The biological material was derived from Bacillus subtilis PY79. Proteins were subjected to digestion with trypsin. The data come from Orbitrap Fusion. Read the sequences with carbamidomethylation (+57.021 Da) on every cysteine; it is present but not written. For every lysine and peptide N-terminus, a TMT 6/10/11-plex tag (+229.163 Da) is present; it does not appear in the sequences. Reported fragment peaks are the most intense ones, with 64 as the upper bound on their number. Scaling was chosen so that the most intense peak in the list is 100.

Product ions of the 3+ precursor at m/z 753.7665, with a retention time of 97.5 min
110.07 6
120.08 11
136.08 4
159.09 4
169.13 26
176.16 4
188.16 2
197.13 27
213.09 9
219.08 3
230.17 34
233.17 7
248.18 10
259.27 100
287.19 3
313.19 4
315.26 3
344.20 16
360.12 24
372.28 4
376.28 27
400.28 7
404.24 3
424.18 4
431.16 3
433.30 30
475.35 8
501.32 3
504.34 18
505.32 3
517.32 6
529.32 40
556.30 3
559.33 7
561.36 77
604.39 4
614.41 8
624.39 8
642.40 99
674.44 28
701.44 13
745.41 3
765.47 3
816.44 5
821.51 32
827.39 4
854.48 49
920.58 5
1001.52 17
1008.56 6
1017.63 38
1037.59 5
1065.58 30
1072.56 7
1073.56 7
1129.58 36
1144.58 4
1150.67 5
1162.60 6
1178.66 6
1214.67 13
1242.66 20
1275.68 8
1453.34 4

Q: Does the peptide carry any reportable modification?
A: Yes, the peptide has oxidation on M7.

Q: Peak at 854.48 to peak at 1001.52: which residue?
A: The peaks are 147.04 apart, matching methionine (M) with oxidation with residue mass 147.04.

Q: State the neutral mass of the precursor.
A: With 1.00728 as the proton mass, (m/z − 1.00728) × 3 = 2258.278 Da.

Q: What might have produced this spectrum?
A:
1. GIELPDM[+15.9949]AGLPVFIGAGK - secure, 99%

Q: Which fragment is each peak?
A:
y1: 376.28
y2: 433.30
y3: 504.34
y4: 561.36
y5: 674.44
y6: 821.51
y7: 920.58
y8: 1017.63
b1: 287.19
b2: 400.28
b3: 529.32
b4: 642.40
b6: 854.48
b7: 1001.52
b8: 1072.56
b9: 1129.58
b10: 1242.66
b4-H2O: 624.39
b8-CH4SO: 1008.56
b9-CH4SO: 1065.58
b10-CH4SO: 1178.66
a2: 372.28
a4: 614.41
a10: 1214.67
internal PV-CO: 169.13
internal PV: 197.13
internal PD: 213.09
internal M[+15.9949]A: 219.08
internal PVF: 344.20
internal PDM[+15.9949]: 360.12
internal PDM[+15.9949]A: 431.16
F immonium: 120.08
tag ion: 230.17
b8 isotope: 1073.56

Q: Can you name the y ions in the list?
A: y1, y2, y3, y4, y5, y6, y7 and y8.

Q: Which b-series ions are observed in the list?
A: b1, b2, b3, b4, b6, b7, b8, b9 and b10.